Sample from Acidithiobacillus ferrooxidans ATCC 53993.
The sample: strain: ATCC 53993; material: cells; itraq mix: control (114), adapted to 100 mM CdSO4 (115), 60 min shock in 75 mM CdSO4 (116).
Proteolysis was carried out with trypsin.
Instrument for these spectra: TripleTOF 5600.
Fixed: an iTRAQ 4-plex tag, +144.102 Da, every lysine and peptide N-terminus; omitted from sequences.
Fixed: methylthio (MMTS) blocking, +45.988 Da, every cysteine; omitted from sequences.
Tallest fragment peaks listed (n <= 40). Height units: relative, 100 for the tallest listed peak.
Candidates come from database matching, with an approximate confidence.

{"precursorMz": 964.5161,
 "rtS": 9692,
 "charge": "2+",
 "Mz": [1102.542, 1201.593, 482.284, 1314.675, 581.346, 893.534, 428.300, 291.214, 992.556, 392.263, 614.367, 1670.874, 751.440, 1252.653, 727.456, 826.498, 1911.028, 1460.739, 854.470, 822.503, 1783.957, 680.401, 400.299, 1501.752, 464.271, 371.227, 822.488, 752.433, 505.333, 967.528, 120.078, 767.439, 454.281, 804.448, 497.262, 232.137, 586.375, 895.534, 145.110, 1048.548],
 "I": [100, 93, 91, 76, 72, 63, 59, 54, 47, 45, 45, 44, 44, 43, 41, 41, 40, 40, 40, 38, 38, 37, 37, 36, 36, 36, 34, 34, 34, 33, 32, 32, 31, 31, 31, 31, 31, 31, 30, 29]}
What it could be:
  LGLWLVGGSMPLAAADGR	0.90
Mods: only the fixed ones; Theoretical neutral mass: 1927.0471 Da; Precursor mass error: -15.3 ppm; Bonds covered: 6 of 17; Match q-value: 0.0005; From protein: Carbon-nitrogen hydrolase family protein (DN052_05530, A0A2W1K6Y1); Location: 77-94; Measured neutral mass: 1927.018 Da
Ion assignments: y2+ at 232.14, y12+ at 1102.54, y13+ at 1201.59, y14+ at 1314.68, y17+ at 1670.87, b3+ at 428.30, b4+ at 614.37, b5+ at 727.46, a3+ at 400.30, whole tag at 145.11